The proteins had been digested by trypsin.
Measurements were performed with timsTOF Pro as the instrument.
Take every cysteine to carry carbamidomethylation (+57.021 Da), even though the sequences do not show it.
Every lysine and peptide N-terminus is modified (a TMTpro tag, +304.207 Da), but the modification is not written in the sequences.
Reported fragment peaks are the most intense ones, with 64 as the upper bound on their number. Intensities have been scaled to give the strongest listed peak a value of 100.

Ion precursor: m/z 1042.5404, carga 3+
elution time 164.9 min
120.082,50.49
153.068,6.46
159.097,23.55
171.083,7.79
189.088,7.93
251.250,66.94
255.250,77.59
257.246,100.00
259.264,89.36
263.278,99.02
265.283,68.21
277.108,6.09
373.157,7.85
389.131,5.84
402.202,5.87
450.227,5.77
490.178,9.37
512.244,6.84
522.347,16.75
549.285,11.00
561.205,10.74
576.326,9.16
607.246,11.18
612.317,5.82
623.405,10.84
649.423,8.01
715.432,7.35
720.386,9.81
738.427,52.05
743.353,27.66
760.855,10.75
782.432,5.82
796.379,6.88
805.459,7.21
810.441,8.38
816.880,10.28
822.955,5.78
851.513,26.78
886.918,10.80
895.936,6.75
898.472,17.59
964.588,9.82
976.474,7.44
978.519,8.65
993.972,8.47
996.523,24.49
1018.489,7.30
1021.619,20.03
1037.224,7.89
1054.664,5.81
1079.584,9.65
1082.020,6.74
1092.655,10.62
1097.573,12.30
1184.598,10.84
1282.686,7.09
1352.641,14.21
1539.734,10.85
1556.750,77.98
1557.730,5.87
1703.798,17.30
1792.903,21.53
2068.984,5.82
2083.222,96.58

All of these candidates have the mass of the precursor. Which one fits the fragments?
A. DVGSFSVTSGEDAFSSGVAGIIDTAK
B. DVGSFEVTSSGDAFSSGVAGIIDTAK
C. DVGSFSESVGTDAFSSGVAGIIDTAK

Answer: A

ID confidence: 99%
Assigned peaks: 120.08 is immonium F | 389.13 is int. SGED | 522.35 is y2 | 576.33 is b3 | 623.41 is y3 | 738.43 is y4 | 782.43 is a5 | 810.44 is b5 | 851.51 is y5 | 964.59 is y6 | 978.52 is b7-H2O | 996.52 is b7 | 1021.62 is y7 | 1079.58 is b8-H2O | 1092.66 is y8 | 1097.57 is b8 | 1184.60 is b9 | 1352.64 is b11-H2O | 1556.75 is b13 | 1703.80 is b14